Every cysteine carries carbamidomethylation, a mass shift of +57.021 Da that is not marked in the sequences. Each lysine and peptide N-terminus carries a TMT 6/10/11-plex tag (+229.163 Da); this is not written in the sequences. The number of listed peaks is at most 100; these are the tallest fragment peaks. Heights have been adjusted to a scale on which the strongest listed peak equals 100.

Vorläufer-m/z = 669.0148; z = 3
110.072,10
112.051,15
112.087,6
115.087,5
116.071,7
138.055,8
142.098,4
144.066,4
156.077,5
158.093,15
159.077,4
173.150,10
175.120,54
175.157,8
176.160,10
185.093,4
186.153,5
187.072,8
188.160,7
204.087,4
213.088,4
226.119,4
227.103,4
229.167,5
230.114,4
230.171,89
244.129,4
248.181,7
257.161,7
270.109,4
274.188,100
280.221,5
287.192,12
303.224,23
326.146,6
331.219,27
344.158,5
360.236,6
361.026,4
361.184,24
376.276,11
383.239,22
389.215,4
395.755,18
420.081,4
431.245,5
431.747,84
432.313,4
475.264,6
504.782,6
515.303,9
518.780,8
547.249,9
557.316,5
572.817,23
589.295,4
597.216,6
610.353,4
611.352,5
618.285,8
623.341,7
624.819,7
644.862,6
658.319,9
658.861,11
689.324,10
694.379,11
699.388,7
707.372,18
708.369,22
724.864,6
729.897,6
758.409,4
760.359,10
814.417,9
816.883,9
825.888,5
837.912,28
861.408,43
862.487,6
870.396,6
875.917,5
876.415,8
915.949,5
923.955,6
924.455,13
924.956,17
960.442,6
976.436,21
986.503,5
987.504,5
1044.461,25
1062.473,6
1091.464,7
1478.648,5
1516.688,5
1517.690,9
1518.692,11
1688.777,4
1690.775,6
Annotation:
mz,ion
112.09,immonium R-NH3
158.09,y1-NH3
175.12,y1
226.12,internal TAA-H2O
230.17,intact tag
244.13,internal TAA
303.22,a1
331.22,b1
344.16,y3-NH3
361.18,y3
515.30,b5++
547.25,y5
557.32,b3
572.82,b6++
618.29,y6
623.34,b7++
658.86,b8++
689.32,y7
694.38,b9++
699.39,internal PEKN[Deamidated]
724.86,y12++
729.90,b10++
758.41,b11++
760.36,y8
814.42,b12-NH3++
837.91,y14++
861.41,y9
976.44,y10
1091.46,y11
Putative peptide: TPEKN[Deamidated]DTAAAGQ[Deamidated]GER, probability 99%
Mods: deamidation on N5 and deamidation on Q12 | Molecular formula: C77[13C]8H139N21[15N]2O32 | Calculated monoisotopic mass: 2004.0166 Da | Precursor error: +3.0 ppm | From protein: Integrin alpha-V (Itgav, P43406) | Protein positions: 865-879 | Species: Mus musculus | Measured neutral mass: 2004.023 Da

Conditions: The sample was prepared from Mus musculus. Experimental condition: strain: C57BL/6J; material: pancreatic islets.